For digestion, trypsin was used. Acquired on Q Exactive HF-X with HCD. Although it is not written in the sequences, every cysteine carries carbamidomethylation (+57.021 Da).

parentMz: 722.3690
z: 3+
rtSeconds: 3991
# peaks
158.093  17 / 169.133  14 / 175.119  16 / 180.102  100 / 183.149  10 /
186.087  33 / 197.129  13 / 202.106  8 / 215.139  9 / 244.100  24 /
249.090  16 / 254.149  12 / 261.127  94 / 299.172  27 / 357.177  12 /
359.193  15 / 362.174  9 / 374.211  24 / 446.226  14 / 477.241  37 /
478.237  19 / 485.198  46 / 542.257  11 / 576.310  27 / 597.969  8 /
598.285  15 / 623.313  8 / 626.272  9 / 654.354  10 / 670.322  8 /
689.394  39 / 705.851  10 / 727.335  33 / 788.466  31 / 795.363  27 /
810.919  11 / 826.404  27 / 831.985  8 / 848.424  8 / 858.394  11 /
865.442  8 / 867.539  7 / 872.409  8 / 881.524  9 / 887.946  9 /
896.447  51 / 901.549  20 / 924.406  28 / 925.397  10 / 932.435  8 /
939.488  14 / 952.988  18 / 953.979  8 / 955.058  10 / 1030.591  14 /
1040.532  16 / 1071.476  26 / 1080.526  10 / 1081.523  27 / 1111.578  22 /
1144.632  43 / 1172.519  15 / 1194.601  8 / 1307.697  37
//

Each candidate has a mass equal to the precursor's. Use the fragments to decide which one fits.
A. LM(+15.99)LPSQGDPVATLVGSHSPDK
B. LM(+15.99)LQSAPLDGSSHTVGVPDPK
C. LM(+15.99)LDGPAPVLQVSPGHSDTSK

Candidate A, LM(+15.99)LPSQGDPVATLVGSHSPDK. Compare the matched b and y ions: 16 for A, 6 for B and 4 for C.

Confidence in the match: almost certain
Labelled peaks: 180.102 -> y3++; 261.127 -> b2+; 896.447 -> y18++; 485.198 -> int. PSQGD; 1307.697 -> y13+; 727.335 -> y7+; 826.404 -> y8+; 374.211 -> b3+; 1111.578 -> y11+; 952.988 -> y19++; 1040.532 -> y10+; 359.193 -> y3+; 939.488 -> y9+; 446.226 -> y4+; 197.129 -> b2-CH4SO+; 858.394 -> b8+; 654.354 -> y13++; 887.946 -> y18-NH3++; 670.322 -> y6+; 597.969 -> y18+++
Likely interfering peptide: NAINELVLVGGSTR (2+), giving 175.119 -> y1+; 186.087 -> b2+; 299.172 -> b3+; 477.241 -> y5+; 542.257 -> b5+; 576.310 -> y6+; 689.394 -> y7+; 788.466 -> y8+; 901.549 -> y9+; 1030.591 -> y10+; 1144.632 -> y11+